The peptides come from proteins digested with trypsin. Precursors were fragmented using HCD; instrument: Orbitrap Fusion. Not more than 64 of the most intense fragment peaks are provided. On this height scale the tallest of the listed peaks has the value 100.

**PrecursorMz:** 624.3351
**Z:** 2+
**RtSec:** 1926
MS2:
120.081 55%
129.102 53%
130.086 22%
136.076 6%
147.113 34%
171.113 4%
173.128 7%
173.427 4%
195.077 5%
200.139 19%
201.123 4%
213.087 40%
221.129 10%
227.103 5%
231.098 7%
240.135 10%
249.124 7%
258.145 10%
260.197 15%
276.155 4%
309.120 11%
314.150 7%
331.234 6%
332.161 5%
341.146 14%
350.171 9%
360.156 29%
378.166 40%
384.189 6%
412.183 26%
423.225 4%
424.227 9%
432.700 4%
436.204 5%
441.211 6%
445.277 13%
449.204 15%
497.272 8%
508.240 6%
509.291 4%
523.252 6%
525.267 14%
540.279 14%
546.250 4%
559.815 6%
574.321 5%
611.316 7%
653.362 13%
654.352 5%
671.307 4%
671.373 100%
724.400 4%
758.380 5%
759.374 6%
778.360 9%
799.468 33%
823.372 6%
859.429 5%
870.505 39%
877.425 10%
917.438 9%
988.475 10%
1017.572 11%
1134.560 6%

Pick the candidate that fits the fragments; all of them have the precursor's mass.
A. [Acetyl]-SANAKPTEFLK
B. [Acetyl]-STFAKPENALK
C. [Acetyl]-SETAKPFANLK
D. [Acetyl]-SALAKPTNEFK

Candidate B.

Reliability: near certain
Annotation:
671.373	y6
120.081	imm. F
129.102	y1-H2O
378.166	b3
213.087	b2-H2O
870.505	y8
147.113	y1
799.468	y7
360.156	b3-H2O
412.183	internal PENA
130.086	y1-NH3
200.139	internal AK
449.204	b4
260.197	y2
525.267	internal PENAL
341.146	internal PEN
653.362	y6-H2O
445.277	y4
1017.572	y9
221.129	internal TF-CO
988.475	b9
350.171	a3
917.438	b8
231.098	b2
249.124	internal TF
331.234	y3
559.815	y10 2+
654.352	y6-NH3
227.103	internal PE
574.321	y5
509.291	y9 2+